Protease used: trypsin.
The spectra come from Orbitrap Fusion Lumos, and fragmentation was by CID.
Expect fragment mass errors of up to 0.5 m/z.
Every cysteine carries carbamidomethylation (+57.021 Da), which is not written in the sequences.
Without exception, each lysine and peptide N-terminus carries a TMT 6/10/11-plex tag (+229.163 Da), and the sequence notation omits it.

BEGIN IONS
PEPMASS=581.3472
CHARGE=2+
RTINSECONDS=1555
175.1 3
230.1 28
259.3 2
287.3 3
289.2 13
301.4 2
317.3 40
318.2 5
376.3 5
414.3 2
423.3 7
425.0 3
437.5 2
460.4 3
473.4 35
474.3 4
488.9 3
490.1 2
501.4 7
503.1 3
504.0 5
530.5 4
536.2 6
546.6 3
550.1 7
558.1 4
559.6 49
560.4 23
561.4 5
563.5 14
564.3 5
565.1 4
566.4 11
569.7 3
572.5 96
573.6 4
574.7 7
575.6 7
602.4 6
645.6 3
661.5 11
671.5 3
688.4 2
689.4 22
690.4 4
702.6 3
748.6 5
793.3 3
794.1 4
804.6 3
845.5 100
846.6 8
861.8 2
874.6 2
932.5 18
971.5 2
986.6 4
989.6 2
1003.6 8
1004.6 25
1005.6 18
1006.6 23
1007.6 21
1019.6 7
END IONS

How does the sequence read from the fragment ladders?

A precursor at m/z 581.3472 with charge 2+ means a neutral mass of 1160.680 Da.

Stepping through the y ions from the C-terminus, beginning from water plus a proton (19.018):
y1 376.3: +357.3 = K(+229.16)
y3 560.4: +184.1 = tentatively A + L/I, or P + S, order unknown
y4 661.5: +101.1 = T
y5 748.6: +87.1 = S
y6 845.5: +96.9 = P
From the last y ion to the intact peptide (MH+): 316.2 = S with the terminal +229.16

The b series goes from the N-terminus, and its starting value is a proton (1.007):
b1 317.3: +316.3 = S with the terminal +229.16
b2 414.3: +97.0 = P
b3 501.4: +87.1 = S
b4 602.4: +101.0 = T
b5 689.4: +87.0 = S
(MH+ - H2O) less the final b ion: 454.3 = tentatively K(+229.16) + P, order unknown

From b 689.4, y 376.3 and the neutral mass: 97.0 = P

Sequence matched: SPSTSPK (theoretical mass 1160.681 Da).

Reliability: high
Peak labels:
y6: 845.5
p-H2O 2+: 572.5
b1: 317.3
y2 or a3: 473.4
y3: 560.4
b5: 689.4
a1: 289.2
y4: 661.5
y6 M+1: 846.6
y6 2+: 423.3
b3: 501.4
b4: 602.4
y1: 376.3
y5: 748.6
y3 M+1: 561.4
b5 M+1: 690.4
b2: 414.3